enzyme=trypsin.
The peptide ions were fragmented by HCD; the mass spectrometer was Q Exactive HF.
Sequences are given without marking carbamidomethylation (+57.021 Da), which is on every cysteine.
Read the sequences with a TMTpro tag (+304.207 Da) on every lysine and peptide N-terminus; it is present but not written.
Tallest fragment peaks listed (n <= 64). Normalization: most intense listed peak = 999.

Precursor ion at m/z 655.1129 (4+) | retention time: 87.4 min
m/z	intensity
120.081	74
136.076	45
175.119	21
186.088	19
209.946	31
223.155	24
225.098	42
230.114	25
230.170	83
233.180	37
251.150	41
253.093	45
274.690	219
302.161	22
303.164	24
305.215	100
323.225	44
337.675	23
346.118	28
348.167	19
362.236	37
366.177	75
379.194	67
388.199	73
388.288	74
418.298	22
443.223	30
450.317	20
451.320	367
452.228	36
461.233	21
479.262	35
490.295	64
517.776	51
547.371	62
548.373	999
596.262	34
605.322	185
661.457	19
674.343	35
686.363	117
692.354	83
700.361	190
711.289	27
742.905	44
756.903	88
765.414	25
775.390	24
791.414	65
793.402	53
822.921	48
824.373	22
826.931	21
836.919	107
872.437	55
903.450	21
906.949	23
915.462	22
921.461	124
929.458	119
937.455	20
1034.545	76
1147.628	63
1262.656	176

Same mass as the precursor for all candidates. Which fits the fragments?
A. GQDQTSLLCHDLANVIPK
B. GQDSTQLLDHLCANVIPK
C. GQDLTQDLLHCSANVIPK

Best fit: B

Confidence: 0.99
Peak identities: 186.088 = int(AN) | 223.155 = int(HL-CO) | 225.098 = int(DH-CO) | 230.114 = int(TQ) | 251.150 = int(HL) | 253.093 = int(DH) | 274.690 = y2^2 | 305.215 = cleaved tag | 346.118 = int(CAN) | 362.236 = b1 | 366.177 = int(LDH) | 451.320 = y1 | 479.262 = int(LLDH) | 490.295 = b2 | 548.373 = y2 | 605.322 = b3 | 661.457 = y3 | 674.343 = b4-H2O | 692.354 = b4 | 700.361 = b10^2 | 756.903 = b11^2 | 775.390 = b5-H2O | 793.402 = b5 | 836.919 = b12^2 | 872.437 = b13^2 | 903.450 = b6-H2O | 921.461 = b6 | 929.458 = b14^2 | 1034.545 = b7 | 1147.628 = b8 | 1262.656 = b9